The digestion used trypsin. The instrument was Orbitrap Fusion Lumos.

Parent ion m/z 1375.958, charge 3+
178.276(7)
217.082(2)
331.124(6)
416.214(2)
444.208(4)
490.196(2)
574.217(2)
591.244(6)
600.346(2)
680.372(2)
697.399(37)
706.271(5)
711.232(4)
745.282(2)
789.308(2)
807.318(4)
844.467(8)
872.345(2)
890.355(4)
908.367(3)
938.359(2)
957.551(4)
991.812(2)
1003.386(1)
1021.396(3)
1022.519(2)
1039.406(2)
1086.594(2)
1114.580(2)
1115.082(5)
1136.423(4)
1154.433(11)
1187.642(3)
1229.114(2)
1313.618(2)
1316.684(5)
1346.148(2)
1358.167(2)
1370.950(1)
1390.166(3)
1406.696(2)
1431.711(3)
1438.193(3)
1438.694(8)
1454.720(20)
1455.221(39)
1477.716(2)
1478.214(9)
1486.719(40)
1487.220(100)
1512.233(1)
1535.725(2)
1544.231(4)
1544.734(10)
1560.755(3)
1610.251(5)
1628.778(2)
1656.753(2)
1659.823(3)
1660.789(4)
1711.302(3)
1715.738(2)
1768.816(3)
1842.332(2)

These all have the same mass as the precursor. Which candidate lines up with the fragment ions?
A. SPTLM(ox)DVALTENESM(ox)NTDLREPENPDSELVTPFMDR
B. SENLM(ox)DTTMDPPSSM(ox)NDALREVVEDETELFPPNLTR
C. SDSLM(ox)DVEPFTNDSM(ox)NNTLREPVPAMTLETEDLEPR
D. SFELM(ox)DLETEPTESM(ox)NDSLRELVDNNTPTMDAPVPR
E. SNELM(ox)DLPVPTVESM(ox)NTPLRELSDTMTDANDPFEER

B, that is, SENLM(ox)DTTMDPPSSM(ox)NDALREVVEDETELFPPNLTR. b and y ions matched in the spectrum: 0 for A, 26 for B, 0 for C, 0 for D and 4 for E.

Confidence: very high
Fragment assignments:
b2	217.082
b3	331.124
a4	416.214
b4	444.208
internal NLM(ox)D	490.196
b5-NH3	574.217
b5	591.244
y5	600.346
y6-NH3	680.372
y6	697.399
b6	706.271
b7-H2O	789.308
b7	807.318
y7	844.467
b8-H2O	890.355
b8	908.367
y8	957.551
b9-H2O	1021.396
y17++	1022.519
b9	1039.406
y9	1086.594
y19++	1114.580
y19++ isotope	1115.082
b10-H2O	1136.423
b10	1154.433
y10	1187.642
y21++	1229.114
y11	1316.684
y23++	1346.148
y12	1431.711
y25++	1438.193
y25++ isotope	1438.694
y26-CH4SO++	1454.720
y26-CH4SO++ isotope	1455.221
y26-H2O++	1477.716
y26-NH3++	1478.214
y26++	1486.719
y26++ isotope	1487.220
y27-CH4SO++	1512.233
y27-NH3++	1535.725
y27++	1544.231
y27++ isotope	1544.734
y13	1560.755
y14	1659.823